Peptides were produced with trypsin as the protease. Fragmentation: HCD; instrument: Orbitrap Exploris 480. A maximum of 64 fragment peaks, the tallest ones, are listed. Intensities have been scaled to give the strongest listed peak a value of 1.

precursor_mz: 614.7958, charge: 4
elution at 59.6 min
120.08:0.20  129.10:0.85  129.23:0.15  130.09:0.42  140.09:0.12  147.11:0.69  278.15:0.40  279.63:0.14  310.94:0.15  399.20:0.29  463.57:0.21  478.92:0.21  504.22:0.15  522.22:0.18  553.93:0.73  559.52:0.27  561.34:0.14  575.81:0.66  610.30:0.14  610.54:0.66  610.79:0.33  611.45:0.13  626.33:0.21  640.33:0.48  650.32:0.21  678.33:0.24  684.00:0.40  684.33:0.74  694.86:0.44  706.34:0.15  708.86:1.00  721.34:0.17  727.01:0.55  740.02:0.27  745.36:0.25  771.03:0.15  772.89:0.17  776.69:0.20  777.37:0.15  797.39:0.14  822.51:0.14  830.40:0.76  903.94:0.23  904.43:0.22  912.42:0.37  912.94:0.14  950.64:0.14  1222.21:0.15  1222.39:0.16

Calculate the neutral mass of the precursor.
Multiplying (m/z − 1.00728) by 4 gives a neutral mass of 2455.154 Da.

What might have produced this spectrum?
LREYGLFRDEHQDFKDEMK, near certain

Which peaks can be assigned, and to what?
mz,ion
120.08,imm(F)
129.10,y1-H2O+
130.09,y1-NH3+
147.11,y1+
278.15,y2+
399.20,y6++
504.22,y4-H2O+
522.22,y4+
553.93,b13+++
575.81,b9++
610.30,parent-H2O++++
610.54,parent-NH3++++
610.79,parent-NH3++++ isotope
640.33,b10++
650.32,y5+
684.00,b16+++
684.33,b16+++ isotope
708.86,b11++
727.01,b17+++
772.89,b12++
797.39,y6+
830.40,b13++
903.94,b14++
912.42,y7+

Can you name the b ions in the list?
b9, b10, b11, b12, b13, b14, b16 and b17.

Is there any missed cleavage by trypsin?
Number missed: 3, directly after R2, R8 and K15.

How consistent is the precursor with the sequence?
The mass error is -2.0 ppm, as the calculated m/z is 614.7970.